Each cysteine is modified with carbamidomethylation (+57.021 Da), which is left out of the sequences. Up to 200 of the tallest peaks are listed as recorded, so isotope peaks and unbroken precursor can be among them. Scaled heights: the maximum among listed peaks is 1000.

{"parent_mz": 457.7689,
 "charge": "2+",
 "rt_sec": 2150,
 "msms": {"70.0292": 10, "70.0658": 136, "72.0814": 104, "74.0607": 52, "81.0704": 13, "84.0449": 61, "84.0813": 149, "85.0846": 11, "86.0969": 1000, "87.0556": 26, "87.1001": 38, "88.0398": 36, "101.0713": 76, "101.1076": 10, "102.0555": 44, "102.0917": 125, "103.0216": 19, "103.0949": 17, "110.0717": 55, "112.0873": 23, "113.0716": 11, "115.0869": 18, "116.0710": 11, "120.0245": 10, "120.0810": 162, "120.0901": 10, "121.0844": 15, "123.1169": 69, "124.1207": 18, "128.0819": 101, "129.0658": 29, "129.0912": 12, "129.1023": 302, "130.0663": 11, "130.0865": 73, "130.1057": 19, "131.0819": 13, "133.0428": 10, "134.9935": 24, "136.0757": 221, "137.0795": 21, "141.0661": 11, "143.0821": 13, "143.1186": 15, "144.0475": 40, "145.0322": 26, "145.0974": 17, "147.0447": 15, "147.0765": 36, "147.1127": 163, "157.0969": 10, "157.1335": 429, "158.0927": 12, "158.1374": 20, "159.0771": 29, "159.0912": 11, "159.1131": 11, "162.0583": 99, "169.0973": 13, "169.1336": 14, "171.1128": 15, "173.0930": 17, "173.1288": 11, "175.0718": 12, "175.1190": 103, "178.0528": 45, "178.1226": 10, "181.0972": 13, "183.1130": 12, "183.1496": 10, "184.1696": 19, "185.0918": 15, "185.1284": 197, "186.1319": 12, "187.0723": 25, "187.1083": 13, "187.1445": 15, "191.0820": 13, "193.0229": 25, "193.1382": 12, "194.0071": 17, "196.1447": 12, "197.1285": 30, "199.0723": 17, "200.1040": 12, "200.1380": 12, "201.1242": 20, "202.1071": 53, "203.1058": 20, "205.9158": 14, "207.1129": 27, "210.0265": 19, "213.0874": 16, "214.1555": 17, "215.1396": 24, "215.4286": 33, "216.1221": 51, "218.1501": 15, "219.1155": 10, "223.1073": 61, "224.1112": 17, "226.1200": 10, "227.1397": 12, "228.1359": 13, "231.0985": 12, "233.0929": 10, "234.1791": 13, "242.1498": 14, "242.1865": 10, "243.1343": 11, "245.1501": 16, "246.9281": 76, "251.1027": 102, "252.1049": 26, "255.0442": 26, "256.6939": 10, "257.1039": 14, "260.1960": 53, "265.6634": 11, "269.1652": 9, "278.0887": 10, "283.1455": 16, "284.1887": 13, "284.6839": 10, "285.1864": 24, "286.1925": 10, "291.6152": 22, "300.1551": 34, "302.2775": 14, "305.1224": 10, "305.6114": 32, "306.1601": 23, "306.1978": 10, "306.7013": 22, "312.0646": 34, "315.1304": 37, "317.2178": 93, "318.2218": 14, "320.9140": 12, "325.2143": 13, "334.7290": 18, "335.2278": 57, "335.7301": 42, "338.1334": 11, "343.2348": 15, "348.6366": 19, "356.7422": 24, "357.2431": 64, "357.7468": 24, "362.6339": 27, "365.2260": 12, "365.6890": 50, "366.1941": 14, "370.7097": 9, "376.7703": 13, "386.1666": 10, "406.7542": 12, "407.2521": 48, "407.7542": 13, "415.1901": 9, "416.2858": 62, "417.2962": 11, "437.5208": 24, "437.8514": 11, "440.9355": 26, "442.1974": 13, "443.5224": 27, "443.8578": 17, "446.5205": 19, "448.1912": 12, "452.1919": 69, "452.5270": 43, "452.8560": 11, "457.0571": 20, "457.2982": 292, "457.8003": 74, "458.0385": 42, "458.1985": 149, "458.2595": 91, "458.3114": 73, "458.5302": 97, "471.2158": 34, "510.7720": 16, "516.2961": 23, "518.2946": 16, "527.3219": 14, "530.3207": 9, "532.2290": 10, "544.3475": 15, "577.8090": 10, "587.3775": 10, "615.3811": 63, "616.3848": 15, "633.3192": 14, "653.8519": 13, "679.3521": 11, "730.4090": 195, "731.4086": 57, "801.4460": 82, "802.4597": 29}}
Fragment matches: 72.0814: Imm-V, 84.0449: Imm-Q-NH3, 84.0813: Imm-K-NH3, 85.0846: Imm-K-NH3 M+1, 86.0969: Imm-L/I, 87.1001: Imm-L/I M+1, 88.0398: Imm-D, 101.0713: Imm-Q, 101.1076: Imm-K, 129.1023: y1-H2O, 130.0865: y1-NH3, 130.1057: y1-H2O M+1, 143.1186: int GL-CO, 147.1127: y1, 157.0969: int VG, 157.1335: a2, 158.1374: a2 M+1, 159.0771: int AD-CO, 171.1128: int GL, 185.1284: b2, 186.1319: b2 M+1, 187.0723: int AD, 200.1040: int AQ, 200.1380: int QV-CO, 228.1359: int QV, 242.1865: y2-H2O, 260.1960: y2, 300.1551: b3, 315.1304: int DAQ, 317.2178: y3, 318.2218: y3 M+1, 386.1666: int ADAQ, 416.2858: y4, 527.3219: y5-NH3, 544.3475: y5, 615.3811: y6, 616.3848: y6 M+1, 730.4090: y7, 731.4086: y7 M+1, 801.4460: y8
Best hit: LADAQVGLK
Conf.: very strong
Lower-ranked matches: n/a
Error: -0.0 ppm
Explained intensity: 42%
Bond coverage: 8 of 8
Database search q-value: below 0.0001
From protein: ENTH domain-containing protein (Esi_0174_0027, D8LGM3)
Location: 270-278

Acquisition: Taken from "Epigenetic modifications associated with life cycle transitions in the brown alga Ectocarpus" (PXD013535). The analysed material came from Ectocarpus siliculosus. The sample: strain: Ec32; material: histones from isolated nuclei; extract: acid-extracted histones, SDS-PAGE gel band, protease digest. Enzyme used for proteolysis: trypsin. Instrument = Q Exactive HF-X; fragmentation = HCD.